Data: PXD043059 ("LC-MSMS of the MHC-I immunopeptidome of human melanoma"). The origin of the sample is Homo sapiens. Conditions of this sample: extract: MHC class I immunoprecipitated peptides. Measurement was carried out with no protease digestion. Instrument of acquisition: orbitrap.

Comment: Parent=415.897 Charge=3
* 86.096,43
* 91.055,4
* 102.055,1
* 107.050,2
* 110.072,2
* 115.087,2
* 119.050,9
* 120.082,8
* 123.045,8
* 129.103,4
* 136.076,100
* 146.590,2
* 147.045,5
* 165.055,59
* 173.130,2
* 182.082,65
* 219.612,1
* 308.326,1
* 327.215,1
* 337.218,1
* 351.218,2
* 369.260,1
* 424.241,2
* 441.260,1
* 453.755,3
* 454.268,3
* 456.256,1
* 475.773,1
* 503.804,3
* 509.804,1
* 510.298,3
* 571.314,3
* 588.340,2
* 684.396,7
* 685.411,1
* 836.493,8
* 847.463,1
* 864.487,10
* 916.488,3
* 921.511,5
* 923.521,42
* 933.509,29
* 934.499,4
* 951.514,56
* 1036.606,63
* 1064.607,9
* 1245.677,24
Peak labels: 182.082 is y1; 588.340 is b4; 351.218 is b5++; 864.487 is b6; 951.514 is b7; 1064.607 is b8; 424.241 is b3-NH3; 571.314 is b4-NH3; 684.396 is b5-NH3; 847.463 is b6-NH3; 933.509 is b7-H2O; 934.499 is b7-NH3; 836.493 is a6; 923.521 is a7; 1036.606 is a8; 1245.677 is prec; 86.096 is immonium L/I; 120.082 is immonium F; 136.076 is immonium Y
Best hit: RQRFLYSLY (almost certain, 99%)
Modifications: none | Explained intensity: 79% | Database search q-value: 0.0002 | Protein match: POC1 centriolar protein homolog B (POC1B, Q8TC44) | Location: 133-141 | Taxon: Homo sapiens | Precursor neutral mass: 1244.669 Da | Order taken from the database: R1-F4